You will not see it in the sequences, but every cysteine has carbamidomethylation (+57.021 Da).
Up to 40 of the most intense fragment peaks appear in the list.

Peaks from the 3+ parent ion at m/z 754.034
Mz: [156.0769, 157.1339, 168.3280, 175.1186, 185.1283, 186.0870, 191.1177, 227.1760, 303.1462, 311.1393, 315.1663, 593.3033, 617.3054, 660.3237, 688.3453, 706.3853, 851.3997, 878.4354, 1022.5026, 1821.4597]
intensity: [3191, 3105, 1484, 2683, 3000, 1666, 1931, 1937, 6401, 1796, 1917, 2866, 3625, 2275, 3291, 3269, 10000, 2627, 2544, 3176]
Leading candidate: ALGYSTEEILNAFYATNVFH
ID confidence: 90%
Alternative assignments: none
Calculated mass: 2259.0848 Da
Bonds covered: 7 of 19
From protein: DNA-directed RNA polymerase subunit beta (rpoB, Q51561)
Stretches of unproven order: A1-L2, G3-T6, E7-F13, T16-V18
Ions assigned: y(1) at 156.0769 | a(2) at 157.1339 | b(2) at 185.1283 | internal NA at 186.0870 | internal IL at 227.1760 | y(2) at 303.1462 | internal FY at 311.1393 | internal TNV at 315.1663 | b(6) at 593.3033 | y(5) at 617.3054 | y(6) at 688.3453 | y(7) at 851.3997

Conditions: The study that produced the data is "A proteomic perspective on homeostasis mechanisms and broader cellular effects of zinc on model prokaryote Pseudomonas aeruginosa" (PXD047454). The biological material was derived from Pseudomonas aeruginosa PAO1. Experimental condition: material: cells; medium: M9 minimal medium; time: 16 h (mid-log phase). Proteins were cut into peptides with trypsin. The instrument was Q Exactive.